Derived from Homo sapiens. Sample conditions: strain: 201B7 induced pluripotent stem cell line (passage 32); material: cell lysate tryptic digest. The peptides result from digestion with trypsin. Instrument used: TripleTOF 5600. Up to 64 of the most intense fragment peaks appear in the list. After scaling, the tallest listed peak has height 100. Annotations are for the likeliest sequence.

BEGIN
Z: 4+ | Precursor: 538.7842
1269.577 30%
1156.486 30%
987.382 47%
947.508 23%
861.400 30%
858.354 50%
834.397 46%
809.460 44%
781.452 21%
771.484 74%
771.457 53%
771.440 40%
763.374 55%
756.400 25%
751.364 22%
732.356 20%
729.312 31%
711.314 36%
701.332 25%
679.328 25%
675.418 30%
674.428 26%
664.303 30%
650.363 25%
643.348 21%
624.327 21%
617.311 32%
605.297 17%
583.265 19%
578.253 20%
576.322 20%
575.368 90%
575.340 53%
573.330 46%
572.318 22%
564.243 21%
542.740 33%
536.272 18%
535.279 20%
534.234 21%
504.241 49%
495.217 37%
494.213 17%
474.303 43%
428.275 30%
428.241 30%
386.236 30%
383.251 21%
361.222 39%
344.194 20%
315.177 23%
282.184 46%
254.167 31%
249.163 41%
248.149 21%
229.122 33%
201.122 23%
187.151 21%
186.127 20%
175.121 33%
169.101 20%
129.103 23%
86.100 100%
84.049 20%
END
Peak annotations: y(1) 175.12, a(2) 201.12, b(2) 229.12, int(PAL) 282.18, y(3)-NH3 344.19, y(3) 361.22, y(7)++ 386.24, y(4) 474.30, b(8)++ 494.21, b(4) 495.22, b(9)++ 542.74, b(5)-H2O 564.24, y(5) 575.34, b(10)++ 578.25, y(6) 674.43, a(6) 701.33, b(6)-H2O 711.31, b(6) 729.31, y(7) 771.48, b(7) 858.35
Proposed sequence: VEHESFEEPALIPVTLSVR (0.99)
Chemical formula: C97H154N24O31
Calculated monoisotopic mass: 2151.1212 Da
Matched intensity: 33%
Protein match: Nectin-2 (NECTIN2, Q92692)
Position in protein: 240-258
Organism: Homo sapiens
Residues the ladder does not order: V1-E2, H3-E4, S5-F6, S17-V18